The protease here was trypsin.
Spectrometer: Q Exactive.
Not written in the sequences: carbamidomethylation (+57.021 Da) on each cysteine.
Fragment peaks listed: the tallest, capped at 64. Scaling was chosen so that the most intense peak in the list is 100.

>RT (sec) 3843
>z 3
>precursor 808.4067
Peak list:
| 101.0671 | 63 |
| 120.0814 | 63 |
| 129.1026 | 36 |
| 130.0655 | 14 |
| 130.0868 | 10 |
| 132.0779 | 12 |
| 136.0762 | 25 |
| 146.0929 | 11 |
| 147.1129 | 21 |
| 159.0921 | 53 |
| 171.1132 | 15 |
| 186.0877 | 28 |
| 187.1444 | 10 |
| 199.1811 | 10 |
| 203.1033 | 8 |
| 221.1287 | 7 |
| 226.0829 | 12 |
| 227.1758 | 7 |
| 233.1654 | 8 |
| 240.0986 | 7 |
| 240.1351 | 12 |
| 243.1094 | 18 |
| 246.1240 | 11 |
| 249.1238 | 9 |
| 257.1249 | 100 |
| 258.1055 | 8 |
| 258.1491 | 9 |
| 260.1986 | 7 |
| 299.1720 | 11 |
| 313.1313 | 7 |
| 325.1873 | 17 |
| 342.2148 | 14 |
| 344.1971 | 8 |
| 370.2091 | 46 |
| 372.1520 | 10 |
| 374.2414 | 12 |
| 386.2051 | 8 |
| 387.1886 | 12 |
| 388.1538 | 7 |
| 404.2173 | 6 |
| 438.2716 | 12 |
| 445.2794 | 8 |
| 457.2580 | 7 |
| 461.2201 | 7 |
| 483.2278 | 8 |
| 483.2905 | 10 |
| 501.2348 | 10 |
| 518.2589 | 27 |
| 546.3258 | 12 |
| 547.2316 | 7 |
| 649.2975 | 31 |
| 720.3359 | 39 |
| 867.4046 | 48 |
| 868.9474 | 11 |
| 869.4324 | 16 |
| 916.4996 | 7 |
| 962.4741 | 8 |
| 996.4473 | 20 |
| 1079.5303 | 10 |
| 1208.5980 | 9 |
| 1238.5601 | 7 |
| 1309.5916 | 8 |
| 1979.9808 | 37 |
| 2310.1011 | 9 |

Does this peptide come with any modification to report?
None.

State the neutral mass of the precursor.
It comes to 2422.198 Da, via (m/z − 1.00728) × 3.

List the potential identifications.
1) IGSWGWSGGAQKEYEQLTANLK: 99%

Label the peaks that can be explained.
  129.1026 y(1)-H2O
  130.0868 y(1)-NH3
  136.0762 Imm-Y
  147.1129 y(1)
  159.0921 Imm-W
  171.1132 b(2)
  186.0877 internal GGA
  240.1351 b(3)-H2O
  258.1491 b(3)
  260.1986 y(2)
  299.1720 internal ANL
  374.2414 y(3)
  386.2051 internal QKE
  445.2794 y(4)
  483.2278 b(5)-H2O
  546.3258 y(5)
  868.9474 y(16) 2+
  916.4996 y(8)
  1208.5980 y(10)
  1979.9808 y(18)
  2310.1011 y(21)
Likely co-fragmented peptide: AGQLIFTLDSTKEQYNLANQEFAMNQEK, charge 4, m/z 808.65; its peaks: b(3) 257.1249, b(4) 370.2091, y(3) 404.2173, b(5) 483.2905, y(4) 518.2589, y(5) 649.2975, y(6) 720.3359, y(7) 867.4046, y(8) 996.4473, y(11) 1309.5916